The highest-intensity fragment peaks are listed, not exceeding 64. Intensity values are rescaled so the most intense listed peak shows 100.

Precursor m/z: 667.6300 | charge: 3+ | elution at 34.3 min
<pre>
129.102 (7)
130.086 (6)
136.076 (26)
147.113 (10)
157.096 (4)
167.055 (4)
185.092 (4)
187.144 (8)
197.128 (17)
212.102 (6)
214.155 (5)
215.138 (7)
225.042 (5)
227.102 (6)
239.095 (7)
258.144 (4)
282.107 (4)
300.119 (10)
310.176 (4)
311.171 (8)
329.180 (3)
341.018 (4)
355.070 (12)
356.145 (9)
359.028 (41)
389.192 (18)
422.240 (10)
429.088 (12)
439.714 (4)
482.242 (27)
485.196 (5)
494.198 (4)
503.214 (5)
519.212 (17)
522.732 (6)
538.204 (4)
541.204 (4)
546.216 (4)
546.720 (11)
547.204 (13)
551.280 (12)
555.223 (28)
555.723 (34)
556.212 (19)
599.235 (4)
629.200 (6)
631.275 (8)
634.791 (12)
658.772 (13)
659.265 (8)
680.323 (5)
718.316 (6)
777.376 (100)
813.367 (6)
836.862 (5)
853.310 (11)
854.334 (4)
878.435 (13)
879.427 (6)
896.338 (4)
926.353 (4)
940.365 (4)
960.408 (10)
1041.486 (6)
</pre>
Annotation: 147.113 = y1 +K; 422.240 = y3 +FQ; 551.280 = y4 +E; 680.323 = y5 +E; 777.376 = y6 +P; 389.192 = y6++; 439.714 = y7++ +T; 1041.486 = y8 +Y; 836.862 = y14++; 215.138 = b2 +LT; 329.180 = b3 +N; 813.367 = b8; 960.408 = b9 +M[+15.9949]; 129.102 = y1-H2O; 130.086 = y1-NH3; 258.144 = y2-NH3; 197.128 = b2-H2O; 311.171 = b3-H2O; 187.144 = a2; 212.102 = NP internal; 227.102 = PE internal; 356.145 = PEE internal; 485.196 = PNTGD internal; 503.214 = PEEF internal; 631.275 = PEEFQ internal; 136.076 = immonium Y
Assignment: LTNPNTGDM[+15.9949]YTPEEFQK
Chance of being right: 90%
Next best: nothing close
Modifications: oxidation on M9
Molecular formula: C86H129N21O32S
Theoretical neutral mass: 1999.8833 Da
Mass error: -7.6 ppm
Explained intensity: 45%
Residues whose order the peaks leave open: L1-T2, P4-D8, F15-Q16

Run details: This sample is of Homo sapiens origin. Note that fragmentation was by HCD.